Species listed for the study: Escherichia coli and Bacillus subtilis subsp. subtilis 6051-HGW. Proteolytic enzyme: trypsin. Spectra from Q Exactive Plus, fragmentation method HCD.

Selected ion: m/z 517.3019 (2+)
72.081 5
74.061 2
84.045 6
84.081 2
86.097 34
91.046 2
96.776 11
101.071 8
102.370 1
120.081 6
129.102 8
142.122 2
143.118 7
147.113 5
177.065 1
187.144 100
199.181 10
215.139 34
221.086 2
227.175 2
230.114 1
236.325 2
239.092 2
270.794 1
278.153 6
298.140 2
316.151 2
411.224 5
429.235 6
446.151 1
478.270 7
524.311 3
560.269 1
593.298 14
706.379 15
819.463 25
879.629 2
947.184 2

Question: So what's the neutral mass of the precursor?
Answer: Mass (neutral) 1032.589 Da, computed as (m/z − 1.00728) × 2.

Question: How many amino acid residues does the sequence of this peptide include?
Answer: Length: 9 residues.

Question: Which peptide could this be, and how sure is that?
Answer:
1. TLLIDSIMK [0.99]

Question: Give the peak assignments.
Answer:
74.06  a1
84.08  immonium K-NH3
86.10  immonium L/I
129.10  y1-H2O
147.11  y1
187.14  a2
199.18  int LL-CO
215.14  b2
227.18  int LL
278.15  y2
298.14  int IDS-H2O
316.15  int IDS
429.24  int LIDS
478.27  y4
593.30  y5
706.38  y6
819.46  y7

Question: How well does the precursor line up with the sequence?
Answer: A theoretical m/z of 517.3017 puts the error at +0.3 ppm.

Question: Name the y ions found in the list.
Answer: y1, y2, y4, y5, y6 and y7.

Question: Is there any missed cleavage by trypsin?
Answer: None were missed.